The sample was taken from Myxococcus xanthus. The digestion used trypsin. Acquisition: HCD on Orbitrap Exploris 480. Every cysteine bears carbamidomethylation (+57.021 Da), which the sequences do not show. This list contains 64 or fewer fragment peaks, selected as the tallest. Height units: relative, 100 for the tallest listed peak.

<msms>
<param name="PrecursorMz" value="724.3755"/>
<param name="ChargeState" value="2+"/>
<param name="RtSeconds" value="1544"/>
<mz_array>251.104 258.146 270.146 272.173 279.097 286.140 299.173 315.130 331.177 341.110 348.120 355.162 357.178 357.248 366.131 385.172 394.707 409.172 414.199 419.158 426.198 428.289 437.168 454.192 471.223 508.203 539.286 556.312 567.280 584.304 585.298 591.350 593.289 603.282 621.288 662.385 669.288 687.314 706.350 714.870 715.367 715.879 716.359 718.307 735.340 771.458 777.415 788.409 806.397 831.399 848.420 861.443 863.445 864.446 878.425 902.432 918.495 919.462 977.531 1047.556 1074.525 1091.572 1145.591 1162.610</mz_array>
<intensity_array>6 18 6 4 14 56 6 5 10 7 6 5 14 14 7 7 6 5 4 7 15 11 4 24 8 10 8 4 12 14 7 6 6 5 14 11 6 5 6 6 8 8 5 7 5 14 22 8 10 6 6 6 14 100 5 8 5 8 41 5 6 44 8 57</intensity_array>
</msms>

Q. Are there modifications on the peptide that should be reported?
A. No reportable modification.

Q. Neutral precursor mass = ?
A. 1446.736 Da, the result of (m/z minus 1.00728) times 2.

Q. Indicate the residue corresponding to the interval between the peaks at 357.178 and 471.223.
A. gap=114.045; residue=asparagine (N); residue mass=114.043

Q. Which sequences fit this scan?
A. DGIANLSDAYALPK [0.99]

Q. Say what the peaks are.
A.
- 258.15: a(3)
- 286.14: b(3)
- 299.17: int(IAN)
- 357.18: b(4)
- 357.25: y(3)
- 428.29: y(4)
- 437.17: int(SDAY)
- 454.19: b(5)-NH3
- 471.22: b(5)
- 556.31: a(6)
- 567.28: b(6)-NH3
- 584.30: b(6)
- 591.35: y(5)
- 662.39: y(6)
- 715.37: parent-H2O^2
- 777.42: y(7)
- 864.45: y(8)
- 977.53: y(9)
- 1091.57: y(10)
- 1145.59: y(11)-NH3
- 1162.61: y(11)

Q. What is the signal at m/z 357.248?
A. At m/z 357.248 the ion is y(3), which denotes the last 3 residues (LPK), charge 1+.

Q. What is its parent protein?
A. SsrA-binding protein (smpB, Q1DAN7), residues 51 to 64.